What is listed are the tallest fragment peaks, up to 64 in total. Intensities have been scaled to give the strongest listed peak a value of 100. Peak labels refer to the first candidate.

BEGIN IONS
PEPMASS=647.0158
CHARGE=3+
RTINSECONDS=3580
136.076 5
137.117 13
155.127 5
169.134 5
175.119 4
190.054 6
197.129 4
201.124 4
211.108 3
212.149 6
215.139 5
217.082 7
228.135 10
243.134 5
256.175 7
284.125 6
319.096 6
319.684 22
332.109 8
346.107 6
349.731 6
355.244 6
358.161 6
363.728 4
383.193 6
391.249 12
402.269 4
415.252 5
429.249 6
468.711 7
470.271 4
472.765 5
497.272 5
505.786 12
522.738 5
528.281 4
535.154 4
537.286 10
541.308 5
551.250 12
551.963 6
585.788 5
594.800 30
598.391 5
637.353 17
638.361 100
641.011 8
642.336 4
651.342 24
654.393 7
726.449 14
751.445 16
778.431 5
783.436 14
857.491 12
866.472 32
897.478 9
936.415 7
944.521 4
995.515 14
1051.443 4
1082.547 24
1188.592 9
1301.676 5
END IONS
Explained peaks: {"y(6)": 638.361, "y(8)": 866.472, "b(11)(2+)": 594.800, "b(12)(2+)": 651.342, "y(10)": 1082.547, "y(6)(2+)": 319.684, "y(7)": 751.445, "y(9)": 995.515, "b(7)": 726.449, "b(2)(2+)": 137.117, "b(8)": 857.491, "b(10)(2+)": 537.286, "VGA internal": 228.135, "b(11)": 1188.592, "parent-H2O(3+)": 641.011, "SED internal": 332.109, "y(2)": 256.175, "SE internal": 217.082, "b(8)(2+)": 429.249, "EPVG internal": 383.193, "EDL internal": 358.161, "PAD internal": 284.125, "y(3)": 355.244, "b(12)": 1301.676, "b(9)(2+)": 472.765, "y(1)": 155.127, "b(5)": 598.391, "y(5)": 541.308, "PV-CO internal": 169.134, "VT internal": 201.124, "b(9)": 944.521, "b(12)-H2O(2+)": 642.336, "b(3)": 402.269, "PV internal": 197.129, "b(7)(2+)": 363.728, "y(4)": 470.271, "b(10)-H2O(2+)": 528.281}
Proposed sequence: K[Label:13C(6)15N(2)]K[Label:13C(6)15N(2)]EPVGAMSEDLPADVTK[Label:13C(6)15N(2)] - 99%
PTMs: a heavy SILAC label on K1, a heavy SILAC label on K2 and a heavy SILAC label on K18
Calculated mass: 1938.0194 Da
Matched intensity: 71%
Bonds covered: 14 of 17
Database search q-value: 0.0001
Measured neutral mass: 1938.026 Da
Order not shown by the fragments: P4-V5, G6-A7

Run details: Organism(s): Drosophila melanogaster. Sample conditions: strain: S2R+; material: cells; silac mix: Hakai knockdown (heavy) vs lacZ control knockdown (light), forward. Enzymatic digestion was performed using trypsin. The fragmentation method was HCD, and the measurements were made on Q Exactive Plus.